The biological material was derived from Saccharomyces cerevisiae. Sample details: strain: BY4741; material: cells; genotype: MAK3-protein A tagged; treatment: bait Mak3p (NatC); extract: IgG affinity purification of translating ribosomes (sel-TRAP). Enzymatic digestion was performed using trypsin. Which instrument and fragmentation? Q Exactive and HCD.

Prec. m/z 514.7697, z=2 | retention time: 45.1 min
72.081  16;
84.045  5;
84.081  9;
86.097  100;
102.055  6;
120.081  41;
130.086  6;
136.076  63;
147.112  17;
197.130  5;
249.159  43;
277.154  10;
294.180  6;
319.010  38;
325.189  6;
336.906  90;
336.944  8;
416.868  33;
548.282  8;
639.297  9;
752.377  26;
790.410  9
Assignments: 147.112 = y(1) | 294.180 = y(2) | 639.297 = y(5) | 752.377 = y(6) | 277.154 = b(2) | 130.086 = y(1)-NH3 | 249.159 = a(2) | 84.045 = imm E-H2O | 84.081 = imm K-NH3 | 86.097 = imm L/I | 102.055 = imm E | 120.081 = imm F | 136.076 = imm Y
Sequence: LYLTDEFK
Probability: 98%
Calculated mass: 1027.5226 Da
Error: +2.2 ppm
Intensity explained: 62%
Backbone bonds with an ion: 4 of 7
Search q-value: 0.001
Source protein: Protein CFT1 (CFT1, Q06632)
Position in protein: 48-55
Observed mass: 1027.525 Da